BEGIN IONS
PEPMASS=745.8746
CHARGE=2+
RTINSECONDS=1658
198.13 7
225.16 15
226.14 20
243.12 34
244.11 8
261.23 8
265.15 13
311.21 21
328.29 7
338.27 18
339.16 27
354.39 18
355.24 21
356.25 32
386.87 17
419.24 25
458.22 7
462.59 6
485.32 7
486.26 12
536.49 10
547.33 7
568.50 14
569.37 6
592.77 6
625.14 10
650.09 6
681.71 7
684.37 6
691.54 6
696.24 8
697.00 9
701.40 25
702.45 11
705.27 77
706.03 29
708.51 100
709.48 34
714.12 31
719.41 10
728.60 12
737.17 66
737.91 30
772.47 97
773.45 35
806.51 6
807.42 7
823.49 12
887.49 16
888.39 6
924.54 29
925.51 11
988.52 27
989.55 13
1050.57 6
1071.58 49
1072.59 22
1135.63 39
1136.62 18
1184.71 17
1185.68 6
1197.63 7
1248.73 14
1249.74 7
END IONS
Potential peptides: {"QNIFTDPQKPM[Oxidation]R": "99%"}
Matched intensity: 51%; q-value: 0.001; Stretches of unproven order: Q1-N2, P7-Q8, P10-R12
Interpreted peaks: 772.47 is y6, 737.17 is prec-18^2+, 1135.63 is y9, 773.45 is y6 isotope, 243.12 is b2, 356.25 is b3, 988.52 is y8, 339.16 is b3-17, 701.40 is b6-18, 419.24 is y3, 1072.59 is b9, 226.14 is b2-17, 338.27 is b3-18, 1136.62 is y9 isotope, 386.87 is y6^2+, 887.49 is y7, 225.16 is b2-18, 568.50 is y9^2+, 1248.73 is y10, 989.55 is y8 isotope, 486.26 is b4-17, 702.45 is b6-18 isotope, 719.41 is b6, 625.14 is y10^2+, 485.32 is b4-18, 547.33 is y4, 1249.74 is y10 isotope, 328.29 is a3, 888.39 is y7 isotope

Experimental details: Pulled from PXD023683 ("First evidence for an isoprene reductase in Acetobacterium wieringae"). Sample conditions: organism: enrichment culture (Acetobacterium wieringae and Comamonas sp.); material: cells; medium: H2/bicarbonate minimal medium; treatment: isoprene; time: 10 days. Digest: trypsin. MS instrument: Orbitrap Fusion Lumos | fragmentation: HCD. Fragments were measured at unit resolution, so match them within 0.5 m/z.